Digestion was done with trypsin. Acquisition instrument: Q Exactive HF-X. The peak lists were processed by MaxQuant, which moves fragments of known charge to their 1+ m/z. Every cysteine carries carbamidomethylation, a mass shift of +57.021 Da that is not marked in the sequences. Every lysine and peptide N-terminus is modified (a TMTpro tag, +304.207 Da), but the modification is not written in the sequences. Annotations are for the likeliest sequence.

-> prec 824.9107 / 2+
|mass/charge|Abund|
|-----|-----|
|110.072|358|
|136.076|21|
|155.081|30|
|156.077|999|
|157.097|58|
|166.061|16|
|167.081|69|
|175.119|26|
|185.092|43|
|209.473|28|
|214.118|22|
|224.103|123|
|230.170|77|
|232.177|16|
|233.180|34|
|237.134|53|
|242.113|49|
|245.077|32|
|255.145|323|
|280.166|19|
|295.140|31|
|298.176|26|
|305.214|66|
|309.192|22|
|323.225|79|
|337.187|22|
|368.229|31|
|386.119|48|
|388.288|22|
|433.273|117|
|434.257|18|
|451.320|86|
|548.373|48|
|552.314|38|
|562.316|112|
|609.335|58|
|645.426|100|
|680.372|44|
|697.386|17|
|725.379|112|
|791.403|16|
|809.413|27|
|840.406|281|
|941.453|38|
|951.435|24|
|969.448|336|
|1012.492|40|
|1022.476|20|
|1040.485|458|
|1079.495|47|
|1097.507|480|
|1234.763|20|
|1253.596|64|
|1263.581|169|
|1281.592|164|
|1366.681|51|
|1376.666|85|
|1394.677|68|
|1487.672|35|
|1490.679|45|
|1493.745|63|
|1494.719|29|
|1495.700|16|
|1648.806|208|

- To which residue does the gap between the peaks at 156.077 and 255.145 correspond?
  The two peaks differ by 99.068; this matches valine (V), residue mass 99.068.

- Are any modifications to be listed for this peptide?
  Modifications to report: none.

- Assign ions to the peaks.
  y1 +H (156.077); y2 +V (255.145); y3 +I (368.229); y5 +PS (552.314); y6 +G (609.335); y7 +A (680.372); y8 +E (809.413); b1 +Q (433.273); b2 +E (562.316); b3 +Y (725.379); b4 +D (840.406); b5 +E (969.448); b6 +A (1040.485); b7 +G (1097.507); b9 +PS (1281.592); b10 +I (1394.677); b11 +V (1493.745); y2-H2O (237.134); y8-H2O (791.403); b5-H2O (951.435); b6-H2O (1022.476); b7-H2O (1079.495); b9-H2O (1263.581); b10-H2O (1376.666); a3 (697.386); a5 (941.453); a6 (1012.492); a9 (1253.596); a10 (1366.681); parent (1648.806); int GP (155.081); int PS-CO (157.097); int PS-H2O (167.081); int PS (185.092); int GPS-H2O (224.103); int GPS (242.113); int DE (245.077); int PSI-H2O (280.166); int PSI (298.176); H immonium (110.072); Y immonium (136.076); tag ion (305.214)

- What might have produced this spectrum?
  1. QEYDEAGPSIVH: 99%

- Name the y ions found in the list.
  y1, y2, y3, y5, y6, y7 and y8.